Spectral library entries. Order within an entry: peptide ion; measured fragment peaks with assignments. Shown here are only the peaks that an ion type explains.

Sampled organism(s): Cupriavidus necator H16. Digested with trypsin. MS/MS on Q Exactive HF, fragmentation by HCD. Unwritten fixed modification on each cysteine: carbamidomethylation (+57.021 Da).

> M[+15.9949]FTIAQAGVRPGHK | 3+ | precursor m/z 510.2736
[110.072, 528] (Imm-H);
[120.081, 584] (Imm-F);
[129.102, 549] (y1-H2O);
[130.086, 266] (y1-NH3);
[147.113, 554] (y1);
[185.129, 74] (internal-IA);
[187.144, 459] (internal-TI-CO);
[197.128, 93] (internal-TI-H2O);
[200.103, 106] (internal-AQ);
[215.139, 260] (internal-TI);
[231.113, 363] (b2-CH4SO);
[267.116, 999] (a2);
[295.111, 516] (b2);
[313.188, 70] (internal-IAQ);
[332.160, 86] (b3-CH4SO);
[378.147, 102] (b3-H2O);
[396.157, 70] (b3);
[438.245, 141] (y4);
[466.757, 81] (y9-NH3 2+);
[475.271, 88] (y9 2+);
[488.940, 374] (p-CH4SO 3+);
[504.602, 72] (p-NH3 3+);
[567.331, 360] (y11 2+);
[594.344, 78] (y5);
[608.848, 144] (y12-H2O 2+);
[617.854, 483] (y12 2+);
[691.387, 119] (y13 2+);
[750.437, 527] (y7);
[821.478, 542] (y8);
[949.531, 122] (y9);
[1020.570, 353] (y10)
Conf.: high, 99%